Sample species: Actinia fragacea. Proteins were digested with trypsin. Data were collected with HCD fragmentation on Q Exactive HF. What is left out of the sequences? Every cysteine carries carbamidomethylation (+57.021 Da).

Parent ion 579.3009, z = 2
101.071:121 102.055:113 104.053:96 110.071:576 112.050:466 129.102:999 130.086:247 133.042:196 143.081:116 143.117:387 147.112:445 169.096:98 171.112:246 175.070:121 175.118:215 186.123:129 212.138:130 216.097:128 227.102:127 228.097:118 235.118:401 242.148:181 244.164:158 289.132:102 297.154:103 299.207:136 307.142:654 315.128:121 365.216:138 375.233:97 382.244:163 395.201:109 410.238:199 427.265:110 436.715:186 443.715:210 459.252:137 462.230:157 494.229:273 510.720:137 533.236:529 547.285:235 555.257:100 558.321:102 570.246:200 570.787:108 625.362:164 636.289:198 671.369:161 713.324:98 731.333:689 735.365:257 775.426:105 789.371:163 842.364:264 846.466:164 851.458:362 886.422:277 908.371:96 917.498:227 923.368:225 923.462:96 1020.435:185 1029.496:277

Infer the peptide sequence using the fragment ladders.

The precursor at m/z 579.3009 with charge 2+ has a neutral mass of 1156.587 Da.

y ladder as read from the C-terminus, with water plus a proton (19.018) as the base:
y1 147.112: +128.094 = K
y2 307.142: +160.030 = C(+57.02)
y4 533.236: +226.094 = a gap that fits E + P (order open)
y6 731.333: +198.097 = a gap that fits P + T (order open)
y(n) 1029.496: +298.163 = an unresolved gap
Last y ion to MH+: 128.10 = K

Reading from the N-terminal end, the b series starts at a proton (1.007):
b2 186.123: +185.116 = a gap that fits G + K (order open)
b3 299.207: +113.084 = L/I
b4 427.265: +128.058 = Q
b6 625.362: +198.097 = a gap that fits P + T (order open)
b8 851.458: +226.096 = a gap that fits E + P (order open)
From the last b ion to the whole peptide (MH+, less water): 288.13 = a gap that fits C(+57.02) + K (order open)

Given the precursor mass, the b ion at 186.123 and the y ion at 1029.496 break bonds that are 57.02 apart: G

The steps fix KGLQ[198.097 Da][226.096 Da]CK, where a mass stands for residues that they leave open. Any L could be I.

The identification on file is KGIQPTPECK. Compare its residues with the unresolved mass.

Gap 198.097 -> PT (198.100)
Gap 226.096 -> PE (226.095)
Total: 1156.591 Da calculated, 1156.587 Da from the precursor.

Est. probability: 0.99
Ion assignments: 101.071 (Q immonium), 102.055 (E immonium), 129.102 (y1-H2O), 130.086 (y1-NH3), 133.042 (C(cam) immonium), 147.112 (y1), 169.096 (b2-NH3), 186.123 (b2), 289.132 (y2-H2O), 299.207 (b3), 307.142 (y2), 410.238 (b4-NH3), 427.265 (b4), 533.236 (y4), 570.787 (prec-NH3 2+), 625.362 (b6), 713.324 (y6-H2O), 731.333 (y6), 842.364 (y7-NH3), 851.458 (b8), 1029.496 (y9)